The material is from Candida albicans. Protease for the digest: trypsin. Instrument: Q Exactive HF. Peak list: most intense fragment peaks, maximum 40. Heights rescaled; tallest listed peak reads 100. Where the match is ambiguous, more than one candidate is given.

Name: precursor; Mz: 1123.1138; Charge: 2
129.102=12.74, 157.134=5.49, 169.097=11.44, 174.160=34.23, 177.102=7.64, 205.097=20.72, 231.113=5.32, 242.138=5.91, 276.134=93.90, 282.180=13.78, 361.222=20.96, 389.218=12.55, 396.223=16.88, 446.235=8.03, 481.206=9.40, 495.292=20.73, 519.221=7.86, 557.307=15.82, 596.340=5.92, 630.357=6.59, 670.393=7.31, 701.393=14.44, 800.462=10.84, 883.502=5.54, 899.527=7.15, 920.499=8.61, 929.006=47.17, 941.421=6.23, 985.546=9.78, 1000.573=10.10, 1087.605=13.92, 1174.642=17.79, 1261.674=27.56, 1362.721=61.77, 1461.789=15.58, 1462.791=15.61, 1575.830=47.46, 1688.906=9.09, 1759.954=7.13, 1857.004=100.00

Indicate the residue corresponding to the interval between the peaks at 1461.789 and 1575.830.
A gap of 114.041 fits asparagine (N), residue mass 114.043.

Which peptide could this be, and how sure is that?
  GFAIPAINVTSSSTVVAALEAAR (prob. 99%)

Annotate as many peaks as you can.
169.097 is internal PA, 177.102 is a2, 205.097 is b2, 276.134 is b3, 282.180 is internal AIP, 361.222 is a4, 389.218 is b4, 396.223 is internal PAIN, 446.235 is y4, 495.292 is internal PAINV, 557.307 is b6, 596.340 is internal PAINVT, 630.357 is y6, 670.393 is b7, 701.393 is y7, 800.462 is y8, 883.502 is b9, 899.527 is y9, 920.499 is y19-NH3(2+), 929.006 is y19(2+), 985.546 is y20(2+), 1000.573 is y10, 1087.605 is y11, 1174.642 is y12, 1261.674 is y13, 1362.721 is y14, 1461.789 is y15, 1462.791 is y15 13C, 1575.830 is y16, 1688.906 is y17, 1759.954 is y18, 1857.004 is y19

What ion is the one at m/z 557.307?
Ion: b6. m/z: 557.307. Corresponds to the first 6 residues (GFAIPA), charge 1+.

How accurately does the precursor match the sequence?
Theory gives m/z 1123.1130; the error is then +0.7 ppm.

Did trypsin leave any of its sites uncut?
No missed cleavages.